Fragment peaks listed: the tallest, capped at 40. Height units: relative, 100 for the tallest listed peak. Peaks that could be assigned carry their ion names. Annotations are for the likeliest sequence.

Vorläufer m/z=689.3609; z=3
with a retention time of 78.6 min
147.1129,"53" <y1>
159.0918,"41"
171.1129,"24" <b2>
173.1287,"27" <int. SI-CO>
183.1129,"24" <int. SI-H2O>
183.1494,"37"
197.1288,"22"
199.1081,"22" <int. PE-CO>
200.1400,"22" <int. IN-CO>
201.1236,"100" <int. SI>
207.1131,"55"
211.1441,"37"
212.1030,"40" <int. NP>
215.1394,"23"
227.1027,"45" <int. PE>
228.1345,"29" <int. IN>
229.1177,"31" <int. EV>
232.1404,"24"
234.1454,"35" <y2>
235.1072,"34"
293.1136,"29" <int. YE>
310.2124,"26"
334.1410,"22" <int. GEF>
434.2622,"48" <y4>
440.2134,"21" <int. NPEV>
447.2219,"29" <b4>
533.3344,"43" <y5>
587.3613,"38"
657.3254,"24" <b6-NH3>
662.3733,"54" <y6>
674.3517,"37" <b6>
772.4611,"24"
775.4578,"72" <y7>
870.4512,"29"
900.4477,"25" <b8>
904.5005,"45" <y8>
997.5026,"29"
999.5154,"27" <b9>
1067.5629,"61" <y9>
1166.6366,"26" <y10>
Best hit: LGEFINPEVYELEVSISK
Probability: 99%
Modified residues: none
Elemental formula: C95H148N20O31
Bonds covered: 12 of 17
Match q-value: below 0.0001

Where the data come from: Sample species: Maribacter sp. MAR_2009_72. Sample conditions: strain: MAR_2009_72 (DSM 29384); material: cells; medium: HaHa_100V with 0.3 g/L casamino acids; treatment: galactose; dose: 2 g/L; time: harvest at OD600 0.25. Peptides were generated by digestion with trypsin. The mass spectrometer used was Q Exactive HF, with HCD as the fragmentation method.